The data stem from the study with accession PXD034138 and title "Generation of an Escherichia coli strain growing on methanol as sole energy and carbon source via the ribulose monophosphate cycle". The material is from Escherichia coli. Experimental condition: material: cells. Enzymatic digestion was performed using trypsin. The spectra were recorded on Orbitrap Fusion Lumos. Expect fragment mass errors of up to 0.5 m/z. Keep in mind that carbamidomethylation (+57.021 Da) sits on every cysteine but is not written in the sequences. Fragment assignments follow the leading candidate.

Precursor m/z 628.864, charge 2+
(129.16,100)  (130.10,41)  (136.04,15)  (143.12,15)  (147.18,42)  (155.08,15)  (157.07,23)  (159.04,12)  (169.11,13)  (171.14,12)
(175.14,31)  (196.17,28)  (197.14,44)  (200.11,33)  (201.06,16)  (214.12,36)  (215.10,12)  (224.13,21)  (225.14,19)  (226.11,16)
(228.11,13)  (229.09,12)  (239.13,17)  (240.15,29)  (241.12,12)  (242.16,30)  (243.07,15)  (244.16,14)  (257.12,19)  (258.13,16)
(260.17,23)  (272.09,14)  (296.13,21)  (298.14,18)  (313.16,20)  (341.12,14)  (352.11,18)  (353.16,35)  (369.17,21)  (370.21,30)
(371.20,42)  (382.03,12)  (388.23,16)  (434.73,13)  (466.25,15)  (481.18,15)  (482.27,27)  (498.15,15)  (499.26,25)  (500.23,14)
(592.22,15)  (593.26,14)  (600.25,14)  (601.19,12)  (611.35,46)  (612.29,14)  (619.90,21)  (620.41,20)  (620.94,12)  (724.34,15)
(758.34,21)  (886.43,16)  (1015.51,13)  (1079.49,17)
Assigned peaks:
y1 147.18
y2 260.17
y3 388.23
y6 758.34
y7 886.43
y8 1015.51
b2 242.16
b3 371.20
b4 499.26
y1-18 129.16
y3-18 370.21
b2-18 224.13
b3-18 353.16
b4-18 481.18
b4-17 482.27
b6-17 724.34
a2 214.12
precursor-18^2+ 619.90
What it could be:
* QLEKELQQLK (99%)
Share of listed intensity explained: 38%
Bond coverage: 6 of 9
Source protein: Alanine--tRNA ligase (alaS, Q8X3W8)
Precursor neutral mass: 1255.713 Da
Residues whose order the peaks leave open: Q1-L2, E5-Q7